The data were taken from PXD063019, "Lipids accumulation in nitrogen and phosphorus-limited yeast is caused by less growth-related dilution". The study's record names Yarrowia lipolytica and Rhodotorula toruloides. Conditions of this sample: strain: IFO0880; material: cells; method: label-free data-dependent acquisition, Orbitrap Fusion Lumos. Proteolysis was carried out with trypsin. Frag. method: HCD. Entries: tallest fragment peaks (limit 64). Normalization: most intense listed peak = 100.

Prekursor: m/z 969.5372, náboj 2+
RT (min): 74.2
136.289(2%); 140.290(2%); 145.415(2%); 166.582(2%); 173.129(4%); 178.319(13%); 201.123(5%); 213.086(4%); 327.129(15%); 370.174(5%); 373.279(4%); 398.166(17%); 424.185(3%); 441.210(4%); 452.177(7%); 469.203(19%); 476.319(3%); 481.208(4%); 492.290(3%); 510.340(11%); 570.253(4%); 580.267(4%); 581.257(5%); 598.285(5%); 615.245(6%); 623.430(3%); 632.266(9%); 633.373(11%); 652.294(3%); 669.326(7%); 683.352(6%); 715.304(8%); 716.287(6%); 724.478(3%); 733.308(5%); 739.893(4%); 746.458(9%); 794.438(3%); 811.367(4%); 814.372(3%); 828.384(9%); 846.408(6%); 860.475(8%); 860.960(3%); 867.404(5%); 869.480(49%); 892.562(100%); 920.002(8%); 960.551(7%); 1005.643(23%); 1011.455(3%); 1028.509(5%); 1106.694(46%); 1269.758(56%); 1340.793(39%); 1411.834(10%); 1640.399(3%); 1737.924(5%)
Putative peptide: VTPDNAAYTIPATLHLIK
Assignment confidence: firm
Modified residues: none | Precursor mass error: -1.2 ppm | Intensity explained: 77% | Bond coverage: 12 of 17 | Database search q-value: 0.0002 | Protein match: BY PROTMAP: gi|472584306|gb|EMS21900.1| diamine N-acetyltransferase [Rhodosporidium toruloides NP11] gi|647395360|emb|CDR36702.1| RHTO0S02e05798g1_1 [Rhodosporidium toruloides] (FGENESH: predicted gene_8.308, A0A0K3CIX0) | Protein positions: 13-30 | Stretches of unproven order: P3-N5, P11-A12, L16-K18
Interpreted peaks: y8 892.562, y11 1269.758, y16 2+ 869.480, y10 1106.694, y12 1340.793, y9 1005.643, int(PDNAA) 469.203, int(PDNA) 398.166, int(PDN) 327.129, y4 510.340, int(PATLHL) 633.373, y13 1411.834, int(PDNAAY) 632.266, y17 2+ 920.002, y16-H2O 2+ 860.475, b7 669.326, b2 201.123, b10-H2O 1028.509, b6 598.285, b6-NH3 581.257, int(PD) 213.086, a2 173.129, b6-H2O 580.267, y3 373.279, y16-NH3 2+ 860.960, y5 623.430, b7-NH3 652.294, y6 724.478, b8-H2O 814.372